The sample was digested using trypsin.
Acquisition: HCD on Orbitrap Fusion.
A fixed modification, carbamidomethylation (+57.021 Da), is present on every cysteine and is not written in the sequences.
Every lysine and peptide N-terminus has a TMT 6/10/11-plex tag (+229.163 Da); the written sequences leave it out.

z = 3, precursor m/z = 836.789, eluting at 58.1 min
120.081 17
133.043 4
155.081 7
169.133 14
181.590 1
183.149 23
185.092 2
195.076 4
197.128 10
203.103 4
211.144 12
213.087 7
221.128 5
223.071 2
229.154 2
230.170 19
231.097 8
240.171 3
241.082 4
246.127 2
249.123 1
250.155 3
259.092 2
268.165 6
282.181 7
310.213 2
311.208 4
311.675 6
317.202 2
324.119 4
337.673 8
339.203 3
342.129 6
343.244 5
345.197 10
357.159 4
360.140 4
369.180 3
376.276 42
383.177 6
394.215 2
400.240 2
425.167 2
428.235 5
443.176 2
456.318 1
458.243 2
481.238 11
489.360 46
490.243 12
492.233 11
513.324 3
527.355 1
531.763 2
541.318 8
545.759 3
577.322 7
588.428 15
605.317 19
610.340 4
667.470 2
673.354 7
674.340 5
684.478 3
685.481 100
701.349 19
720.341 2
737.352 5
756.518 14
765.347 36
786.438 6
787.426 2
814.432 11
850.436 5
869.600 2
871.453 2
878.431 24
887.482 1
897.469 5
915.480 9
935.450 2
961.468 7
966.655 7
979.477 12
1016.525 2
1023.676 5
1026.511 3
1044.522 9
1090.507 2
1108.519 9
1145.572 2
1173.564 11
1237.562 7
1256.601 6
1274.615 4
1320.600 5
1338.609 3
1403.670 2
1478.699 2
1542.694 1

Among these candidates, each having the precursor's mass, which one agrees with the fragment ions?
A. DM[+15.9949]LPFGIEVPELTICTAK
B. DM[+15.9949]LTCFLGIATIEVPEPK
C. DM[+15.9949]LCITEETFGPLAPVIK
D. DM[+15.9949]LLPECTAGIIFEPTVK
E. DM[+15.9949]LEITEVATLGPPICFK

C (DM[+15.9949]LCITEETFGPLAPVIK).

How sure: 99%
Interpreted peaks: 685.481 (y4), 489.360 (y2), 376.276 (y1), 765.347 (b4), 878.431 (b5), 183.149 (internal-PL-CO), 701.349 (b4-CH4SO), 230.170 (intact tag), 605.317 (b3), 120.081 (immonium F), 588.428 (y3), 756.518 (y5), 169.133 (internal-PV-CO), 979.477 (b6), 211.144 (internal-PL), 492.233 (b2), 814.432 (b5-CH4SO), 1173.564 (b8-CH4SO), 197.128 (internal-PV), 345.197 (b1), 1044.522 (b7-CH4SO), 1108.519 (b7), 915.480 (b6-CH4SO), 231.097 (internal-TE), 541.318 (b3-CH4SO), 282.181 (internal-PLA), 961.468 (b6-H2O), 966.655 (y7), 213.087 (internal-TE-H2O), 1237.562 (b8), 155.081 (internal-GP), 577.322 (a3), 268.165 (internal-GPL), 342.129 (internal-TEE-H2O), 737.352 (a4), 850.436 (a5), 343.244 (y4^2), 428.235 (b2-CH4SO), 1320.600 (b9-H2O), 1023.676 (y8), 221.128 (internal-TF-CO), 360.140 (internal-TEE), 1274.615 (b9-CH4SO), 203.103 (internal-TE-CO), 133.043 (immonium C(cam)), 241.082 (internal-EE-H2O), 339.203 (internal-GPLA), 1338.609 (b9), 869.600 (y6), 317.202 (a1), 259.092 (internal-EE), 1478.699 (b11-CH4SO), 667.470 (y4-H2O), 310.213 (internal-PVI), 1090.507 (b7-H2O), 1542.694 (b11), 249.123 (internal-TF)